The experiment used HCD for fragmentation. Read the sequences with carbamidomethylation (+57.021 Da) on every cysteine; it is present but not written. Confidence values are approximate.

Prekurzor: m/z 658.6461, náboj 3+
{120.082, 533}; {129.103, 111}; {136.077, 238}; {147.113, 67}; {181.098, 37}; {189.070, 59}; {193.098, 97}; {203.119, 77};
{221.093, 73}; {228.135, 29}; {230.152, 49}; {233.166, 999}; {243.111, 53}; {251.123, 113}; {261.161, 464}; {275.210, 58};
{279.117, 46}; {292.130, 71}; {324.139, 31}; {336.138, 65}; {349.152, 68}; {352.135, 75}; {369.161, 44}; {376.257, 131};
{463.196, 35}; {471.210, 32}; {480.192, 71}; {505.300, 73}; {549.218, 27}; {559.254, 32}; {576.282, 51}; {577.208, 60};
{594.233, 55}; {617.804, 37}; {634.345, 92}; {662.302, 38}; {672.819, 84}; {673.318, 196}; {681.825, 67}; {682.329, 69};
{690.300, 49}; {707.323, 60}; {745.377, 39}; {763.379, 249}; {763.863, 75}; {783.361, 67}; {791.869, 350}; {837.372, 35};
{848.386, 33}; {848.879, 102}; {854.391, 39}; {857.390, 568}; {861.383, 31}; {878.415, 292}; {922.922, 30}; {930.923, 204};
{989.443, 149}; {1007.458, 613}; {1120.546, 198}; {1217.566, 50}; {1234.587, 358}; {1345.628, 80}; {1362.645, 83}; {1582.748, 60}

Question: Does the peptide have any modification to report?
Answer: No modifications to list.

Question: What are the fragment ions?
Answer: 120.08 immonium F, 129.10 y(1)-H2O, 136.08 immonium Y, 147.11 y(1), 189.07 internal MG, 193.10 internal GY-CO, 221.09 internal GY, 228.14 internal NI, 230.15 internal TK, 233.17 a(2), 243.11 internal QN, 251.12 internal FM-CO, 261.16 b(2), 275.21 y(2), 279.12 internal FM, 292.13 internal YQ, 336.14 internal FMG, 349.15 internal GYQ, 352.14 internal MGY, 376.26 y(3), 463.20 internal GYQN, 480.19 internal MGYQ, 505.30 y(4), 634.35 y(5), 672.82 y(11)-H2O 2+, 673.32 y(11)-NH3 2+, 681.83 y(11) 2+, 682.33 y(11) 2+ M+1, 745.38 y(6)-H2O, 783.36 y(13)-NH3 2+, 791.87 y(13) 2+, 837.37 b(7)-NH3, 848.39 y(14)-H2O 2+, 848.88 y(14)-NH3 2+, 854.39 b(7), 857.39 y(14) 2+, 861.38 y(7)-NH3, 878.42 y(7), 930.92 y(15) 2+, 989.44 y(8)-H2O, 1007.46 y(8), 1120.55 y(9), 1217.57 y(10)-NH3, 1234.59 y(10), 1345.63 y(11)-NH3, 1362.65 y(11)

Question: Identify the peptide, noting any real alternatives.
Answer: IFMGYQNIEDEEETKK
Posterior probability: 99%
Alternative assignments: none

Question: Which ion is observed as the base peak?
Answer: The m/z 233.166 peak is a(2), meaning the first 2 residues (IF), charge 1+, minus CO.